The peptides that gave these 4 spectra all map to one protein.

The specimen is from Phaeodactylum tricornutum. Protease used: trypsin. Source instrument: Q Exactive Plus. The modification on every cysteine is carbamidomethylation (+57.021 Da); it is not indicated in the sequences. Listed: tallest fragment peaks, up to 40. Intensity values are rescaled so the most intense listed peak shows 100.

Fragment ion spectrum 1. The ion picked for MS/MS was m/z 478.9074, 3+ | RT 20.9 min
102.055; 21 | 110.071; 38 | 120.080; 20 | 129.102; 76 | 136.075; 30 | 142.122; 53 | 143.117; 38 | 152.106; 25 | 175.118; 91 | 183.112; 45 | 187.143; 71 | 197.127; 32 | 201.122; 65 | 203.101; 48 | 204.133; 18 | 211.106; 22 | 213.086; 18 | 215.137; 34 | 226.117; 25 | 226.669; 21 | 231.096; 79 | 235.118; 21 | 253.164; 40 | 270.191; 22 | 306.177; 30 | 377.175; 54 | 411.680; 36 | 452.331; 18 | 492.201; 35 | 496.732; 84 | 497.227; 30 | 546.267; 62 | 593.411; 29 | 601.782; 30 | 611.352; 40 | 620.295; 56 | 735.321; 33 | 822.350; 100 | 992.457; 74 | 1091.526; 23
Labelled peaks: Imm-E = 102.055; y1 = 175.118; int LS-H2O = 183.112; a2 = 187.143; b2-H2O = 197.127; int LS = 201.122; int TE-CO = 203.101; int TE-H2O = 213.086; b2 = 215.137; int TE = 231.096; y3 = 377.175; y7 2+ = 411.680; y4 = 492.201; y9 2+ = 496.732; y10 2+ = 546.267; y11-H2O 2+ = 601.782; y5 = 620.295; y6 = 735.321; y7 = 822.350; y9 = 992.457; y10 = 1091.526
Proposed peptides:
* LTEVGLSDKDSDR: near certain, 99%

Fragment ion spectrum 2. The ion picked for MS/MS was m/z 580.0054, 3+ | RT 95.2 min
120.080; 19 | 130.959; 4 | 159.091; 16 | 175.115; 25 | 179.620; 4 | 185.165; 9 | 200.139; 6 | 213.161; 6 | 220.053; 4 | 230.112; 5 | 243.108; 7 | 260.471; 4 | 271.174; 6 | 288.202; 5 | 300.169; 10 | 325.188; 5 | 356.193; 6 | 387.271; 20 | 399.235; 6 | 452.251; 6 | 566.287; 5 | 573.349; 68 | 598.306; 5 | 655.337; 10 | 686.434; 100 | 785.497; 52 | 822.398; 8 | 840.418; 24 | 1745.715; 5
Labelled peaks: Imm-W = 159.091; int IV-CO = 185.165; int IV = 213.161; b2 = 243.108; y2-NH3 = 271.174; y2 = 288.202; int IW = 300.169; b3 = 356.193; y3 = 387.271; int VIW = 399.235; b4-NH3 = 452.251; b5-H2O = 566.287; y4 = 573.349; b6 = 655.337; y5 = 686.434; y6 = 785.497; b8 = 840.418
Proposed peptides:
* QNLIDAANIVIWVLR: near certain, 99%

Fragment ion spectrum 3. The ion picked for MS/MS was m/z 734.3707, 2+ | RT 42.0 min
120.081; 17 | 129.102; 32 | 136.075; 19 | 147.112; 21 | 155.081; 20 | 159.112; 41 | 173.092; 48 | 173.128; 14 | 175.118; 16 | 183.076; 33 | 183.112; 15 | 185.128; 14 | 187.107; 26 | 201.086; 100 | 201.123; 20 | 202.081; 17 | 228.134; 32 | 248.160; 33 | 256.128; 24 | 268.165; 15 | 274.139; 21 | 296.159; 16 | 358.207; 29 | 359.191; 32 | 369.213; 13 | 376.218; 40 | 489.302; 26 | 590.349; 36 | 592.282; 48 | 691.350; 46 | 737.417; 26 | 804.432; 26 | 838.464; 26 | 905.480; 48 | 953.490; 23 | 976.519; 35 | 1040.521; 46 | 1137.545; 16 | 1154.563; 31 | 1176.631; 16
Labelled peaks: Imm-F = 120.081; y1-H2O = 129.102; y1 = 147.112; a2 = 173.092; b2-H2O = 183.076; int AL = 185.128; b2 = 201.086; int NS = 202.081; int LN = 228.134; y2 = 248.160; b3-H2O = 296.159; y3-H2O = 358.207; y3-NH3 = 359.191; y6 2+ = 369.213; y3 = 376.218; y4 = 489.302; y5 = 590.349; y6 = 737.417; y7 = 838.464; y8 = 953.490; y9 = 1040.521; y10-NH3 = 1137.545; y10 = 1154.563
Proposed peptides:
* EALNSDTFTIQTK: near certain, 99%

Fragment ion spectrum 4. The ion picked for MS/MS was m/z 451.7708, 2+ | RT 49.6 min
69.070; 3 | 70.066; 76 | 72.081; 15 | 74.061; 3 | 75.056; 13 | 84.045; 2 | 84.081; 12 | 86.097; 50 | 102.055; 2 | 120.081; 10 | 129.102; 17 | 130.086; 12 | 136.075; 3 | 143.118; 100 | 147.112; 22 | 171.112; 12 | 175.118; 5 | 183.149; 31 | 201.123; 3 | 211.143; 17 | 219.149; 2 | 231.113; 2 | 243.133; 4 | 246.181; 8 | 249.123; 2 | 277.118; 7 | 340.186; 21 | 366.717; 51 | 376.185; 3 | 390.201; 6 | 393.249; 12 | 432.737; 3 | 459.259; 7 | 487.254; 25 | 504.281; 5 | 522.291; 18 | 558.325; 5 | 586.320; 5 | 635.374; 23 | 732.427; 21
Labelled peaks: Imm-P = 70.066; Imm-V = 72.081; Imm-E-H2O = 84.045; Imm-K-NH3 = 84.081; Imm-L/I = 86.097; Imm-E = 102.055; Imm-F = 120.081; y1-H2O = 129.102; y1-NH3 = 130.086; a2 = 143.118; y1 = 147.112; b2 = 171.112; int IP-CO = 183.149; int IP = 211.143; int LE = 243.133; y2 = 246.181; int EF-CO = 249.123; int EF = 277.118; int PLE = 340.186; y6 2+ = 366.717; int EFV = 376.185; int LEF = 390.201; y3 = 393.249; int PLEF = 487.254; y4-H2O = 504.281; y4 = 522.291; int PLEFV = 586.320; y5 = 635.374; y6 = 732.427
Proposed peptides:
* GIPLEFVK: near certain, 99%

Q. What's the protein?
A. ABC transporter domain-containing protein (PTTT1_LOCUS16744, A0A8J9X2W3).

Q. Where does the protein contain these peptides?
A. EALNSDTFTIQTK (91-103), QNLIDAANIVIWVLR (271-285), GIPLEFVK (507-514), LTEVGLSDKDSDR (521-533).

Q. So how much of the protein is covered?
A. They cover 6% of the protein, 49 of its 821 residues.